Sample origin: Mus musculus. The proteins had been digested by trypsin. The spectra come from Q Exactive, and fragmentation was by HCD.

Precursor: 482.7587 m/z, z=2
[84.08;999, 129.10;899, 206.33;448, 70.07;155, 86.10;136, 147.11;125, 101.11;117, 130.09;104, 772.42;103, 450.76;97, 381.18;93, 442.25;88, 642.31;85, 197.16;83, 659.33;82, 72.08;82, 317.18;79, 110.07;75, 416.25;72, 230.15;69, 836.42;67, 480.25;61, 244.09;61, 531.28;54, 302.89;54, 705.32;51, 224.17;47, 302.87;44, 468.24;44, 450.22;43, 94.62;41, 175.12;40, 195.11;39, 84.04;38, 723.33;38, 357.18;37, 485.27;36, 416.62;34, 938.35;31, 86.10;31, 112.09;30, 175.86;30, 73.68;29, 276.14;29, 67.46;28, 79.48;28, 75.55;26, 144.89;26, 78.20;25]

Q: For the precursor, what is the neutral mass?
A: It is 963.503 Da, since (m/z − 1.00728) × 2 gives that value.

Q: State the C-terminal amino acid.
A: Lysine, written K.

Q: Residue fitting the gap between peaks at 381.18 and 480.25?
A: Taking the difference yields 99.07, in agreement with valine (V), residue mass 99.07.

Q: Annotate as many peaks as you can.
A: 84.08 Imm-K-NH3; 129.10 y1-H2O; 86.10 Imm-L/I; 147.11 y1; 101.11 a1; 130.09 y1-NH3; 772.42 y7-CH4SO; 450.76 p-CH4SO++; 381.18 y3; 659.33 y6-CH4SO; 72.08 Imm-V; 317.18 y3-CH4SO; 416.25 y4-CH4SO; 230.15 y2-CH4SO; 836.42 y7; 480.25 y4; 531.28 y5-CH4SO; 705.32 y6-H2O; 224.17 b2-H2O; 468.24 b4-NH3; 84.04 Imm-Q-NH3; 723.33 y6; 485.27 b4; 276.14 y2-H2O

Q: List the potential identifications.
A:
1) KLQDVSM(ox)K, 99%

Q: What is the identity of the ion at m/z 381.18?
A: m/z 381.18 is labelled y3, which refers to the last 3 residues (SMK), charge 1+.

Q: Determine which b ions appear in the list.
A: b4.